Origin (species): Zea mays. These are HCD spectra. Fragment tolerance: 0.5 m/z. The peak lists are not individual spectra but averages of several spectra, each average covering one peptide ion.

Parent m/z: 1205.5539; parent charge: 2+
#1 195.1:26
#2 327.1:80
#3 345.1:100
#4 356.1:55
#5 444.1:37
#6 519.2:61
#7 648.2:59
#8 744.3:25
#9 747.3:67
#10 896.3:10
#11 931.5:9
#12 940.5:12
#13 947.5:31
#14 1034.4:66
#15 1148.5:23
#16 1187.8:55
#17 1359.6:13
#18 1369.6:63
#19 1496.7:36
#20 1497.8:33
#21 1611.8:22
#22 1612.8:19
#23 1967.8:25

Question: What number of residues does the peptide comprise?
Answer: Its length is 21 residues.

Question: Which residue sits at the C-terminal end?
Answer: R, that is, arginine.

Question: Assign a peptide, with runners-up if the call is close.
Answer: QTDVPEEDKYGNSTVVENTER [99%]

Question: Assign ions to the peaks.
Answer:
mz,ion
519.2,y4
648.2,y5
747.3,y6
947.5,y8
1034.4,y9
1148.5,y10
1496.7,y13
1611.8,y14
345.1,b3
444.1,b4
327.1,b3-H2O
896.3,b8-H2O
1359.6,b12-NH3
1497.8,y13 iso1
1612.8,y14 iso1

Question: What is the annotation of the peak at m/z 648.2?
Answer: It is y5 at m/z 648.2: the last 5 residues (ENTER), charge 1+.